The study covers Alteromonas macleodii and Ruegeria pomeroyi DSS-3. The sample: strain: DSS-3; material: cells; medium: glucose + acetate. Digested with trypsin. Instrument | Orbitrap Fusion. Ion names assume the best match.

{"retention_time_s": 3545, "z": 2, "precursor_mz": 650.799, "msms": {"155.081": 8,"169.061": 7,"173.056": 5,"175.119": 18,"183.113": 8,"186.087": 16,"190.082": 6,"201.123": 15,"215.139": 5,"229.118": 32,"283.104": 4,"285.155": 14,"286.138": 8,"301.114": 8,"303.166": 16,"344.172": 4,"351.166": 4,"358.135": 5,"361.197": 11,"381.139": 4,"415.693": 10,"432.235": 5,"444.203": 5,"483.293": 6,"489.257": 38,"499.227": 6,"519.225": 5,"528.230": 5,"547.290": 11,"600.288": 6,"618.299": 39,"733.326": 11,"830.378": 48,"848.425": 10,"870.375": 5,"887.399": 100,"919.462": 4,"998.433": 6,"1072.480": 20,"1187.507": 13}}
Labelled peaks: 175.119 (y1), 361.197 (y2), 432.235 (y3), 489.257 (y4), 618.299 (y5), 733.326 (y6), 830.378 (y7), 415.693 (y7++), 887.399 (y8), 444.203 (y8++), 1072.480 (y10), 1187.507 (y11), 229.118 (b2), 286.138 (b3), 344.172 (y2-NH3), 600.288 (y5-H2O), 870.375 (y8-NH3), 998.433 (y9-NH3), 499.227 (y9-H2O++), 528.230 (y10-NH3++), 201.123 (a2), 155.081 (internal GP), 173.056 (internal DG), 186.087 (internal GQ), 301.114 (internal DGQ), 358.135 (internal DGQG)
Rank 1: LDGQGPDEGAWR
Certainty: firm
Mods: none; Formula: C55H81N17O20; Monoisotopic mass: 1299.5844 Da; Share of listed intensity explained: 81%; Bond coverage: 11 of 11; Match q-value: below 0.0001; Taxon: Ruegeria pomeroyi; Neutral mass: 1299.583 Da